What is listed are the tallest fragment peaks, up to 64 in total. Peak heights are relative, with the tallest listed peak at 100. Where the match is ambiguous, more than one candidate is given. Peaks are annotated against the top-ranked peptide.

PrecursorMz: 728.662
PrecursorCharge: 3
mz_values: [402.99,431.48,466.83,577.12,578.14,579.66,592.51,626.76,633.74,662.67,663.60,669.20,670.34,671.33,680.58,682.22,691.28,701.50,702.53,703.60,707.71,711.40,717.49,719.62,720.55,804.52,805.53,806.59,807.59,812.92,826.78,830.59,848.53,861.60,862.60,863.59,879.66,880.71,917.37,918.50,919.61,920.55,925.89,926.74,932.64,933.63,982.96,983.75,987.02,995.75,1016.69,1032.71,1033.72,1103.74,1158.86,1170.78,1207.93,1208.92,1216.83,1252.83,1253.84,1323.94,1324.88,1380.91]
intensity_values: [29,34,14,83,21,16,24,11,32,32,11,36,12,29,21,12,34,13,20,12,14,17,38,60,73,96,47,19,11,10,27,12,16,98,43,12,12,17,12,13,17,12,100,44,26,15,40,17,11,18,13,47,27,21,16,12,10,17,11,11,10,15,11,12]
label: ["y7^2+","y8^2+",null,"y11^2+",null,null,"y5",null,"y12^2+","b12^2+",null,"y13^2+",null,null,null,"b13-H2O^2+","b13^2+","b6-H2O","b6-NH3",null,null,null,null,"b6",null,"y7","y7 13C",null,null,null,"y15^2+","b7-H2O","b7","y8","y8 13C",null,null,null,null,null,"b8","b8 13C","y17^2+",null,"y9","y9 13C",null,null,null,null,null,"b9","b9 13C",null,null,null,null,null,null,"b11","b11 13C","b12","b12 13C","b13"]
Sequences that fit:
  GYNPTWEAIGYAGPDPNSM(ox)K - confident, 99%
Formula: C97H138N24O32S
Explained intensity: 63%
Cleavages seen: 10 of 19
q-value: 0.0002
Observed mass: 2182.964 Da

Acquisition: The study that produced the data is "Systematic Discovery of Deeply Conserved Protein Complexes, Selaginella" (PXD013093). Sample species: Selaginella moellendorffii. Native extract in Tris/NaCl/NP40 buffer; SEC or triple-column ion exchange (PolyWax, PolyWax, PolyCAT) HPLC fractionation; SP3 or ultrafiltration buffer exchange, reduction/alkylation, trypsin digest, C18 desalting; 75 min data-dependent LC-MS/MS on Orbitrap Fusion/Lumos. Proteolytic enzyme: trypsin. MS/MS acquired on Orbitrap Fusion Lumos. Fragment m/z values are accurate only to about 0.5.